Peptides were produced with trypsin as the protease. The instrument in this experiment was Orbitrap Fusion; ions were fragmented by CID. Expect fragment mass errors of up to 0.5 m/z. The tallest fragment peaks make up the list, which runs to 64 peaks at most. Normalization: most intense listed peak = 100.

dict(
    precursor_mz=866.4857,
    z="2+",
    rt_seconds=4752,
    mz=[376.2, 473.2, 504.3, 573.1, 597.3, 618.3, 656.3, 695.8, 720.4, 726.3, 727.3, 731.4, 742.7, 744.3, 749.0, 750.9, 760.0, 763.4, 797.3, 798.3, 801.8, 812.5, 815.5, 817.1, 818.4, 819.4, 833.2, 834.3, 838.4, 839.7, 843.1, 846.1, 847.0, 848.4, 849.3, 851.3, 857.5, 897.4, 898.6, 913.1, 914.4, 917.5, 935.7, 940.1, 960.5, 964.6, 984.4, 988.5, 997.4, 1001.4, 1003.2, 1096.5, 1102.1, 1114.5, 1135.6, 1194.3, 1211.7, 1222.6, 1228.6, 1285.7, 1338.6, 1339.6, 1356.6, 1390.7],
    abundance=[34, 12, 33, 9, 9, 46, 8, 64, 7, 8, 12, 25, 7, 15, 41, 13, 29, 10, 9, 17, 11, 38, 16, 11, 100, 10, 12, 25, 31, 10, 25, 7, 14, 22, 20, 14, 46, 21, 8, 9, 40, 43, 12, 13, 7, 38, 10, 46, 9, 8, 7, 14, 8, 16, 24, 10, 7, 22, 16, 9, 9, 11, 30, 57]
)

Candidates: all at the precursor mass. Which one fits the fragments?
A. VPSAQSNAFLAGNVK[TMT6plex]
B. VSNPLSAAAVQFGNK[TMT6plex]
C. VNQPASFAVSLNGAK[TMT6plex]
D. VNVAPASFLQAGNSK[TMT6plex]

Answer: C
b and y ion matches: 3 for A, 3 for B, 22 for C and 5 for D.

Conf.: almost certain
Interpreted peaks: 376.2 y1 | 504.3 y3 | 618.3 y4 | 731.4 y5 | 818.4 y6 | 917.5 y7 | 988.5 y8 | 1135.6 y9 | 1222.6 y10 | 1390.7 y12 | 695.8 y12++ | 760.0 y13++ | 817.1 y14++ | 597.3 b6 | 744.3 b7 | 914.4 b9 | 1001.4 b10 | 1114.5 b11 | 1228.6 b12 | 1285.7 b13 | 1356.6 b14 | 726.3 b7-H2O | 727.3 b7-NH3 | 797.3 b8-H2O | 798.3 b8-NH3 | 897.4 b9-NH3 | 984.4 b10-NH3 | 1096.5 b11-H2O | 1211.7 b12-NH3 | 1338.6 b14-H2O | 1339.6 b14-NH3 | 857.5 p-H2O++ | 819.4 y6 iso1 | 898.6 b9-NH3 iso1